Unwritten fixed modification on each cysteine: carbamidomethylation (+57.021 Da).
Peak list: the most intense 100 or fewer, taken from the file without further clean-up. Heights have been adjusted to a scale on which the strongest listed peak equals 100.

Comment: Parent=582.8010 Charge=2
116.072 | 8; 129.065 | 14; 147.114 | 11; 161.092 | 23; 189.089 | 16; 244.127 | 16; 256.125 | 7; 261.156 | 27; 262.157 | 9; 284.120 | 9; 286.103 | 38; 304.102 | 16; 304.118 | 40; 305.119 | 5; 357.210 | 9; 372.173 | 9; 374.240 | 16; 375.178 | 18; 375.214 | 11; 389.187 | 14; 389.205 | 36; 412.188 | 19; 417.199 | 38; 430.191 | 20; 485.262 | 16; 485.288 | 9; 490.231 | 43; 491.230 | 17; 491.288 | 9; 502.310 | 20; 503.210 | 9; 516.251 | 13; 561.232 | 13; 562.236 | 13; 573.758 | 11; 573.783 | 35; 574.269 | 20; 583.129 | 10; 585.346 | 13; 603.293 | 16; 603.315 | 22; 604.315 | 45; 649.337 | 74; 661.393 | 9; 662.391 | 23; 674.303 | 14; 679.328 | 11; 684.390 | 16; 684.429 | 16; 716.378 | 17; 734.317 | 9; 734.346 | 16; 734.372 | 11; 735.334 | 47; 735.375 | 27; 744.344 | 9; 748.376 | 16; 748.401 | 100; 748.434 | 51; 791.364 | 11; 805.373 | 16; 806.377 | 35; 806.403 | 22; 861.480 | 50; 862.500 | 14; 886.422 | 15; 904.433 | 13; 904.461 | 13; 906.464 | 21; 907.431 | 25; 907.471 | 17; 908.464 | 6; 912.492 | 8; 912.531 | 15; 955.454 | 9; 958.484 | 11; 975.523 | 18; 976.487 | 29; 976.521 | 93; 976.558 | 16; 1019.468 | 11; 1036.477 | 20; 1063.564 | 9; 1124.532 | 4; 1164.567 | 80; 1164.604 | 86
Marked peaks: 147.114 = y1+ +K; 261.156 = y2+ +N; 374.240 = y3+ +L; 502.310 = y4+ +Q; 649.337 = y5+ +M(ox); 748.401 = y6+ +V; 861.480 = y7+ +I; 976.521 = y8+ +D; 1063.564 = y9+ +S; 189.089 = b2+ +TS; 304.118 = b3+ +D; 417.199 = b4+ +I; 791.364 = b7+ +VM(ox)Q; 904.433 = b8+ +L; 244.127 = y2-NH3+; 357.210 = y3-NH3+; 958.484 = y8-H2O+; 286.103 = b3-H2O+; 886.422 = b8-H2O+; 161.092 = a2+; 389.205 = a4+; 1164.604 = precursor+; 389.187 = internal-M(ox)QL; 262.157 = y2+ isotope; 305.119 = b3+ isotope
Assignment: TSDIVM(ox)QLNK
Match confidence: near certain
Molecular formula: C48H85N13O18S
Precursor error: +1.6 ppm
Bonds covered: 9 of 9
Protein's organism: Fasciola hepatica
Order not fixed by the main ion series: none

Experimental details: Sample: Fasciola hepatica. The study characterises the protein cargo of extracellular vesicles released in vitro by adult Fasciola hepatica and isolated by a gravity flow dialysis method, comparing it with vesicles from differential centrifugation, and tests their immunomodulatory effects on murine dendritic cells. The deposited data are a shotgun proteomics identification of the gravity-flow vesicles. Extracellular vesicles from 5 h adult worm excretory-secretory culture, concentrated by gravity flow dialysis (1000 kDa) and 0.2 µm filtered; in-solution trypsin digestion, C18 stage tip, nanoLC-ESI-MS/MS on Orbitrap Fusion, Mascot/Scaffold search. Sample conditions: material: extracellular vesicles from excretory-secretory products; time: adult stage, 5 h culture; extract: gravity flow dialysis isolation. Enzyme: trypsin.